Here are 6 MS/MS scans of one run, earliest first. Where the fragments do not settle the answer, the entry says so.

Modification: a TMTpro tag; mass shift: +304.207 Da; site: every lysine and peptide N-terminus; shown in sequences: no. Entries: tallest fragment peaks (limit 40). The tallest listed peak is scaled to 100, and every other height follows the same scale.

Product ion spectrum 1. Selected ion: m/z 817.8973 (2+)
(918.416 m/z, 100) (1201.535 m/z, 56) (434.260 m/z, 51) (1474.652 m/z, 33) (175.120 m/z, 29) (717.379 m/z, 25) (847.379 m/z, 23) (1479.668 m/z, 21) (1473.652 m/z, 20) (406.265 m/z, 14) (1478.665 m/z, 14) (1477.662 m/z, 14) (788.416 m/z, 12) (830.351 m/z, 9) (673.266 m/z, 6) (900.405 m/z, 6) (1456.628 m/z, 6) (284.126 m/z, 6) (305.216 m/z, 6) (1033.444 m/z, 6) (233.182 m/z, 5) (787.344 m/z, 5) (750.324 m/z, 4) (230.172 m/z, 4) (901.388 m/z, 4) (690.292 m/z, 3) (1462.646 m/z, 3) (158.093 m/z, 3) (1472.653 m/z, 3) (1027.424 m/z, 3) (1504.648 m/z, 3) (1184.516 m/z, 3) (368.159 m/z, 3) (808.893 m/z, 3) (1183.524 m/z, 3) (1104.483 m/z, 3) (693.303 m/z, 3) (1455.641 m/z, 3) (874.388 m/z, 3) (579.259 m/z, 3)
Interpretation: EPADAPGGGTGMDR - 99%
Calculated monoisotopic mass: 1633.7691 Da; Share of listed intensity explained: 71%; Backbone bonds with an ion: 9 of 13; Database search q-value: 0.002; Source protein: Scaffold attachment factor B1 (Safb, D3YXK2); Protein positions: 318-331; Neutral mass: 1633.780 Da; Stretches of unproven order: T10-D13
What each peak is:
918.416 → y(10)+
1201.535 → y(13)+
434.260 → b(1)+
175.120 → y(1)+
717.379 → b(4)+
847.379 → y(9)+
406.265 → a(1)+
788.416 → b(5)+
830.351 → y(9)-NH3+
900.405 → y(10)-H2O+
284.126 → int(PAD)
305.216 → whole tag
1033.444 → y(11)+
750.324 → y(8)+
901.388 → y(10)-NH3+
158.093 → y(1)-NH3+
1184.516 → y(13)-NH3+
808.893 → precursor-H2O++
1183.524 → y(13)-H2O+
1104.483 → y(12)+
693.303 → y(7)+
579.259 → y(5)+

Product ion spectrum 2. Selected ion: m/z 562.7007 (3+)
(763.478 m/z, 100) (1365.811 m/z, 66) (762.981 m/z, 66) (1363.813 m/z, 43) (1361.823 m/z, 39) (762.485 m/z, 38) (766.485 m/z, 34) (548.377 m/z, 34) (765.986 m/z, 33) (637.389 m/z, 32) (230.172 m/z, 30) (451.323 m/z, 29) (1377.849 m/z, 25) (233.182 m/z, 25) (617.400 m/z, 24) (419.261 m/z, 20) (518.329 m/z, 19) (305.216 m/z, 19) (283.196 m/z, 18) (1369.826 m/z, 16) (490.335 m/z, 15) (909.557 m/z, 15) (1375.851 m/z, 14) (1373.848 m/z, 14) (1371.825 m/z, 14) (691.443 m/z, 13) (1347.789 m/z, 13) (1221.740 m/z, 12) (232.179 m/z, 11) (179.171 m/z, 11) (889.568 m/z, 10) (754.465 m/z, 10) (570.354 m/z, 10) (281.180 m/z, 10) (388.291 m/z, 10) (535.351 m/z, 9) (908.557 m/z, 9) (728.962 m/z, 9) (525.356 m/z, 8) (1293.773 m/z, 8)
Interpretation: NVVKGEK - 85%
Calculated monoisotopic mass: 1685.0657 Da; Share of listed intensity explained: 19%; Backbone bonds with an ion: 5 of 6; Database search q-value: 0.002; Neutral mass: 1685.080 Da; Stretches of unproven order: G5-E6
What each peak is:
637.389 → y(3)+
451.323 → y(1)+
617.400 → b(3)+
419.261 → b(1)+
518.329 → b(2)+
305.216 → whole tag
490.335 → a(2)+
535.351 → y(4)++
525.356 → b(4)++

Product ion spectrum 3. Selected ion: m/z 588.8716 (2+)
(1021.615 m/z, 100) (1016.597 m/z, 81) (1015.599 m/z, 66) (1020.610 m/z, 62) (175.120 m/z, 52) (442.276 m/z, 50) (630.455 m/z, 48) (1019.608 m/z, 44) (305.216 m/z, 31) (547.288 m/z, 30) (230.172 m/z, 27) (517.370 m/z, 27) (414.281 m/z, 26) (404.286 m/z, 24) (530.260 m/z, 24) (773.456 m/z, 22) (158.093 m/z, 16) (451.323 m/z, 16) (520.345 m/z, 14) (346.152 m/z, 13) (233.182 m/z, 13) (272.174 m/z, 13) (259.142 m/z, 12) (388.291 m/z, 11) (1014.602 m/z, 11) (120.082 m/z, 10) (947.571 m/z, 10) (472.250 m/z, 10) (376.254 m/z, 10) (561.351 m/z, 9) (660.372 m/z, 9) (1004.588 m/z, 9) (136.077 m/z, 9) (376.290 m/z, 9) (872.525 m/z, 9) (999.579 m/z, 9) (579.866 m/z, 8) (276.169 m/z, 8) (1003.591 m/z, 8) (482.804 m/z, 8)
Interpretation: VLLPSSTR - 98%
Calculated monoisotopic mass: 1175.7199 Da; Share of listed intensity explained: 33%; Backbone bonds with an ion: 5 of 7; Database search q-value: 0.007; Source protein: Protein capicua homolog (Cic, Q924A2); Protein positions: 1901-1908; Neutral mass: 1175.729 Da; Stretches of unproven order: P4-S6
What each peak is:
175.120 → y(1)+
630.455 → b(3)+
305.216 → whole tag
547.288 → y(5)+
517.370 → b(2)+
404.286 → b(1)+
530.260 → y(5)-NH3+
773.456 → y(7)+
158.093 → y(1)-NH3+
259.142 → y(2)-NH3+
660.372 → y(6)+
376.290 → a(1)+
579.866 → precursor-H2O++
276.169 → y(2)+

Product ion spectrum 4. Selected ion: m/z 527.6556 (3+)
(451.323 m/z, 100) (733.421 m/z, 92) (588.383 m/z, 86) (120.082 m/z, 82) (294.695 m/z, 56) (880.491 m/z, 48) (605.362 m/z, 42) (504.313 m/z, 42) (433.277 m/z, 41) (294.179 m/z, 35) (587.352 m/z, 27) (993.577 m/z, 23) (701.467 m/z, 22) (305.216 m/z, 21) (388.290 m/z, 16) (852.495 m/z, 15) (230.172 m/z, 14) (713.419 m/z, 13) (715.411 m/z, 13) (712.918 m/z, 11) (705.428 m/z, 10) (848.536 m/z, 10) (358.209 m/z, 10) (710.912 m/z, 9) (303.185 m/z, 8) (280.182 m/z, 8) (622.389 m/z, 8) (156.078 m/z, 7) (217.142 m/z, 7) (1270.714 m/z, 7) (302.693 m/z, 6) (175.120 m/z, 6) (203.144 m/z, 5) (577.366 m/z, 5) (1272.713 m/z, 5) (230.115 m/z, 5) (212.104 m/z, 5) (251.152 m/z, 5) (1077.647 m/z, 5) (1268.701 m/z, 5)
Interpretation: QATQFLHK - 99%
Calculated monoisotopic mass: 1579.9332 Da; Share of listed intensity explained: 81%; Backbone bonds with an ion: 7 of 7; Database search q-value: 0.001; Neutral mass: 1579.945 Da; Stretches of unproven order: none
What each peak is:
451.323 → y(1)+
733.421 → b(4)+
588.383 → y(2)+
120.082 → immonium F
294.695 → y(2)++
880.491 → b(5)+
605.362 → b(3)+
504.313 → b(2)+
433.277 → b(1)+
587.352 → b(3)-H2O+
993.577 → b(6)+
701.467 → y(3)+
305.216 → whole tag
852.495 → a(5)+
715.411 → b(4)-H2O+
705.428 → a(4)+
848.536 → y(4)+
577.366 → a(3)+
230.115 → int(TQ)
212.104 → int(TQ-H2O)
251.152 → int(LH)
1077.647 → y(6)+

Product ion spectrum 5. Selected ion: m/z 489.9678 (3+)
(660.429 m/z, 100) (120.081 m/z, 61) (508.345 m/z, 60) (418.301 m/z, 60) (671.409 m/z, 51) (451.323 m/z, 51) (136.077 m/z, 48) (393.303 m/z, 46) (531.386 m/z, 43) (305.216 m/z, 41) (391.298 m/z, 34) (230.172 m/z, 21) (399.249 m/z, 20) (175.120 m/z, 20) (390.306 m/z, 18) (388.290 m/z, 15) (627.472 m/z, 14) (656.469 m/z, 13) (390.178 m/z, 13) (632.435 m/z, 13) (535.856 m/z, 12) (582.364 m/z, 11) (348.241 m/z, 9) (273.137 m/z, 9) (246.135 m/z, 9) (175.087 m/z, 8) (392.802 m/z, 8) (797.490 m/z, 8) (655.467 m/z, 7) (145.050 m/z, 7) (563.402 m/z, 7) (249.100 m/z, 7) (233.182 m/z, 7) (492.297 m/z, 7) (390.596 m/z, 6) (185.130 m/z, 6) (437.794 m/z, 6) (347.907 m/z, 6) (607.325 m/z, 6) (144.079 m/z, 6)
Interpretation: LLEHYGK - 50%; else LIEHYGK - 50%
Neutral mass: 1466.882 Da
What each peak is for the first candidate:
660.429 → b(3)+
508.345 → y(2)+
418.301 → b(1)+
671.409 → y(3)+
451.323 → y(1)+
136.077 → immonium Y
531.386 → b(2)+
305.216 → whole tag
399.249 → b(4)++
390.306 → a(1)+
632.435 → a(3)+
797.490 → b(4)+

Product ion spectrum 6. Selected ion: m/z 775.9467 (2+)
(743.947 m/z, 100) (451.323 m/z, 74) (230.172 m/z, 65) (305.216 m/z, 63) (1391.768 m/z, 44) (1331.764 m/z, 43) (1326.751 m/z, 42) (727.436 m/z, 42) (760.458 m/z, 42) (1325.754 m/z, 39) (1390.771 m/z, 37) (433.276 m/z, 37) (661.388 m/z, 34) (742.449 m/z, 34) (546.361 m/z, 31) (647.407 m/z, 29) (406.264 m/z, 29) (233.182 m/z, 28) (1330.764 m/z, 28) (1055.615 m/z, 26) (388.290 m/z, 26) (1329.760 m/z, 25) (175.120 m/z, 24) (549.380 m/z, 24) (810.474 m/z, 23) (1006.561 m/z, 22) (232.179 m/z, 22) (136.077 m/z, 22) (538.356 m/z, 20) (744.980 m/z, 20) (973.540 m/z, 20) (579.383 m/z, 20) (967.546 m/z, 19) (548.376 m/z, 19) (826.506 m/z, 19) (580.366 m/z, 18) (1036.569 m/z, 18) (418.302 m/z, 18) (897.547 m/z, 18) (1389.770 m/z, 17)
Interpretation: TM(ox)TAVFEK - 99%
Calculated monoisotopic mass: 1549.8671 Da; Share of listed intensity explained: 36%; Backbone bonds with an ion: 6 of 7; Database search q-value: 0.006; Source protein: Protein phosphatase 1 regulatory subunit 21 (Ppp1r21, Q3TDD9); Protein positions: 390-397; Neutral mass: 1549.879 Da; Stretches of unproven order: M2-T3
What each peak is:
743.947 → precursor-CH4SO++
451.323 → y(1)+
305.216 → whole tag
727.436 → y(3)+
760.458 → b(5)-CH4SO+
661.388 → b(4)-CH4SO+
406.264 → b(1)+
826.506 → y(4)+
580.366 → y(2)+
1036.569 → b(7)-CH4SO+
897.547 → y(5)+

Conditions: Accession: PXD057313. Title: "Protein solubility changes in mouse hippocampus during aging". Origin (species): Mus musculus. Experimental condition: run type: fraction series; material: hippocampus; fraction: 13. The enzyme used for digestion was trypsin. Instrument = Orbitrap Exploris 480; fragmentation = HCD.